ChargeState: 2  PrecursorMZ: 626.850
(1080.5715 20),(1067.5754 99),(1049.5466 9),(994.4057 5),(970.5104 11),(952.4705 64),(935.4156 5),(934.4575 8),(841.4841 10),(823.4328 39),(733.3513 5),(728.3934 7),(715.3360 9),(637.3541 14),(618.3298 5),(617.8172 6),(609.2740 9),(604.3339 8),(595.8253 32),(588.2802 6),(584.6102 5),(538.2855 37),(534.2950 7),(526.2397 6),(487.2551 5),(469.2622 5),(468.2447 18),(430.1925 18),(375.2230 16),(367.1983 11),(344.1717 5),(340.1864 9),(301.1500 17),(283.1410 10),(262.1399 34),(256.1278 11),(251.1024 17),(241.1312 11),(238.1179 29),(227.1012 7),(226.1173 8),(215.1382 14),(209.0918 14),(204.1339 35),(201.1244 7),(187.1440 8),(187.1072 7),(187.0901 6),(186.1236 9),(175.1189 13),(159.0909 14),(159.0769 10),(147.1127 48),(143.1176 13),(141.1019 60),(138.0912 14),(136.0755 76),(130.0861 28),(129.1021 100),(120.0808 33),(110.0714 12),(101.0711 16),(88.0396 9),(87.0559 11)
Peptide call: [+57.0215]-KPELFLTYGK (leaning, 80%); K[+57.0215]PELFLTYGK (doubtful, 10%)
Observed mass: 1251.685 Da
Peak labels, assuming the first:
(1080.5715 20) (n/a),(1067.5754 99) (y9+),(1049.5466 9) (b8+),(994.4057 5) (n/a),(970.5104 11) (y8+),(952.4705 64) (n/a),(935.4156 5) (n/a),(934.4575 8) (n/a),(841.4841 10) (y7+),(823.4328 39) (n/a),(733.3513 5) (n/a),(728.3934 7) (y6+),(715.3360 9) (n/a),(637.3541 14) (n/a),(618.3298 5) (parent-NH3++),(617.8172 6) (n/a),(609.2740 9) (n/a),(604.3339 8) (n/a),(595.8253 32) (n/a),(588.2802 6) (n/a),(584.6102 5) (n/a),(538.2855 37) (n/a),(534.2950 7) (y9++),(526.2397 6) (n/a),(487.2551 5) (int PELF),(469.2622 5) (n/a),(468.2447 18) (y4+),(430.1925 18) (n/a),(375.2230 16) (n/a),(367.1983 11) (y3+),(344.1717 5) (n/a),(340.1864 9) (int PEL),(301.1500 17) (n/a),(283.1410 10) (n/a),(262.1399 34) (n/a),(256.1278 11) (n/a),(251.1024 17) (n/a),(241.1312 11) (n/a),(238.1179 29) (n/a),(227.1012 7) (n/a),(226.1173 8) (n/a),(215.1382 14) (n/a),(209.0918 14) (n/a),(204.1339 35) (y2+),(201.1244 7) (n/a),(187.1440 8) (n/a),(187.1072 7) (y2-NH3+),(187.0901 6) (n/a),(186.1236 9) (b1+),(175.1189 13) (n/a),(159.0909 14) (n/a),(159.0769 10) (n/a),(147.1127 48) (y1+),(143.1176 13) (n/a),(141.1019 60) (n/a),(138.0912 14) (n/a),(136.0755 76) (immonium Y),(130.0861 28) (y1-NH3+),(129.1021 100) (y1-H2O+),(120.0808 33) (immonium F),(110.0714 12) (n/a),(101.0711 16) (n/a),(88.0396 9) (n/a),(87.0559 11) (n/a)

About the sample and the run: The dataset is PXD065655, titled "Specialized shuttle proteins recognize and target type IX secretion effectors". The sample material stems from Flavobacterium johnsoniae. Peptides were produced with trypsin as the protease. Analysis was carried out on Q Exactive Plus. The peak lists were processed by MaxQuant, which moves fragments of known charge to their 1+ m/z.